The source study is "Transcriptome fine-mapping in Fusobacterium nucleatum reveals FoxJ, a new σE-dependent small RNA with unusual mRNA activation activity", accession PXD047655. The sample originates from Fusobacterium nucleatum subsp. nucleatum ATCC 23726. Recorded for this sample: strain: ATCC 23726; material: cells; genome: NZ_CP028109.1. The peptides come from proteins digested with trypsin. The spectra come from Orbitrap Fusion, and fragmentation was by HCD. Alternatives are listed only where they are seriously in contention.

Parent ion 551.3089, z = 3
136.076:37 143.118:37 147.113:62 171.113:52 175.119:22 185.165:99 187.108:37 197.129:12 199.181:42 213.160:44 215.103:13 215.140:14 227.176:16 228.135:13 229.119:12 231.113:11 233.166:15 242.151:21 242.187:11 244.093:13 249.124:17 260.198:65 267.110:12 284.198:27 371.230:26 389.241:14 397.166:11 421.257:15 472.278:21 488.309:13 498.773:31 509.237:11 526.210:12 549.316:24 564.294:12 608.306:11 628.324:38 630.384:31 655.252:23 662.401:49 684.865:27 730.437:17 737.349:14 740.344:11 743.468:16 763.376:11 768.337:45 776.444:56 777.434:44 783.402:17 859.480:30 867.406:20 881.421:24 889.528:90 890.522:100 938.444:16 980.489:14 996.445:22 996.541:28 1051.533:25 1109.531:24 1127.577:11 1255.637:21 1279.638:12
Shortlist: {"IGIIGAMHEEIVELK": 0.99}
PTMs: none
Elemental formula: C74H126N18O22S
Bond coverage: 12 of 14
From protein: adenosylhomocysteine nucleosidase (mtnN, D5RA59)
Position in protein: 3-17
Neutral mass: 1650.905 Da
Residues the ladder does not order: I1-G2, G5-A6
What each peak is:
136.076 37 none
143.118 37 a2
147.113 62 y1
171.113 52 b2
175.119 22 none
185.165 99 none
187.108 37 none
197.129 12 none
199.181 42 none
213.160 44 none
215.103 13 none
215.140 14 none
227.176 16 none
228.135 13 none
229.119 12 none
231.113 11 none
233.166 15 none
242.151 21 internal-IGA
242.187 11 y2-H2O
244.093 13 none
249.124 17 none
260.198 65 y2
267.110 12 none
284.198 27 b3
371.230 26 y3-H2O
389.241 14 y3
397.166 11 internal-GAMH
421.257 15 none
472.278 21 none
488.309 13 y4
498.773 31 y8++
509.237 11 internal-HEEI
526.210 12 none
549.316 24 none
564.294 12 y9++
608.306 11 none
628.324 38 y11++
630.384 31 none
655.252 23 none
662.401 49 none
684.865 27 y12++
730.437 17 y6
737.349 14 none
740.344 11 none
743.468 16 none
763.376 11 none
768.337 45 none
776.444 56 none
777.434 44 none
783.402 17 none
859.480 30 y7
867.406 20 none
881.421 24 none
889.528 90 none
890.522 100 none
938.444 16 none
980.489 14 none
996.445 22 none
996.541 28 y8
1051.533 25 b10
1109.531 24 none
1127.577 11 y9
1255.637 21 y11
1279.638 12 none